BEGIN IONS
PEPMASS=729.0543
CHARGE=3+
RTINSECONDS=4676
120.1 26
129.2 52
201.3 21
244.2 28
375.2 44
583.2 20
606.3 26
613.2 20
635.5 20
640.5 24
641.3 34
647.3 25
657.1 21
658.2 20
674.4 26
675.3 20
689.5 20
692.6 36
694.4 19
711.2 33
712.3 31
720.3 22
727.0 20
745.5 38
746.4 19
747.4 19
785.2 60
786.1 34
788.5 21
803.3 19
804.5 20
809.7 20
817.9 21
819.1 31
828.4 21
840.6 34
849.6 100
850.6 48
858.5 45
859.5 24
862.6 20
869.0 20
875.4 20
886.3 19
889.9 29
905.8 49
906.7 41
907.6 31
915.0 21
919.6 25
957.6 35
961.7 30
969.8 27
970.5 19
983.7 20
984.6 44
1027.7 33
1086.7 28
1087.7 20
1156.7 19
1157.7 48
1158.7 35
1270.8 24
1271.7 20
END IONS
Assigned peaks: y5 (674.4), y6 (745.5), y7 (858.5), y8 (957.6), y9 (1086.7), y10 (1157.7), y11 (1270.8), y12²⁺ (692.6), y14²⁺ (785.2), y15²⁺ (849.6), y16²⁺ (905.8), y17²⁺ (970.5), y17³⁺ (647.3), y18²⁺ (1027.7), b3 (375.2), y6 isotope (746.4), y7 isotope (859.5), y9 isotope (1087.7), y10 isotope (1158.7), y11 isotope (1271.7)
Leading candidate: MDQLEGQLLAQ(deam)VLALEKER
Certainty: 0.95
Close rivals: -
Molecular formula: C94H161N25O32S
Bond coverage: 13 of 18
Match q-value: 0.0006
Protein match: Neuronal pentraxin receptor (NPTXR, O95502)
Location: 235-253
Taxon: Homo sapiens
Neutral mass: 2184.141 Da
Order not shown by the fragments: G6-Q7, L15-R19

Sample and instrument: Origin (species): Homo sapiens. The sample was digested using trypsin. Fragment spectra were generated by HCD and measured on Orbitrap Fusion Lumos. Fragment tolerance: 0.5 m/z.